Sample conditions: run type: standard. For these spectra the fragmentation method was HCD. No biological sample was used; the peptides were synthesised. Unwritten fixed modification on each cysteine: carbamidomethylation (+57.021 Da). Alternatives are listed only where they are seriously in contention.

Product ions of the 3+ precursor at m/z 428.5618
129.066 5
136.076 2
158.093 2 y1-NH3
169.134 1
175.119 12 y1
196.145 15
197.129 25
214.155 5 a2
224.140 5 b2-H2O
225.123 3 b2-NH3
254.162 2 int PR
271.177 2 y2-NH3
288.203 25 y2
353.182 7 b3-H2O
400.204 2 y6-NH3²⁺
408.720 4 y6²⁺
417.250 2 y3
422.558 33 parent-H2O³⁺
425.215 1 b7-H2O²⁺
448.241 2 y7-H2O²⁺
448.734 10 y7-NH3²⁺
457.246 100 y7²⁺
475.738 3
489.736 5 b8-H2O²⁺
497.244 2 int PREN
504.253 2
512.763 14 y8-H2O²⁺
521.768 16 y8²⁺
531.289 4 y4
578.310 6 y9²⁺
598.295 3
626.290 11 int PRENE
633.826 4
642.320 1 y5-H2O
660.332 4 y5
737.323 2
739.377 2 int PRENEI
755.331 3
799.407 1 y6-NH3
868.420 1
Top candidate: QIEPRENEIR (0.99)
Mods: none; Molecular formula: C53H90N18O19; Error: +0.5 ppm; Intensity explained: 81%; Cleavages seen: 9 of 9; Order not shown by the fragments: none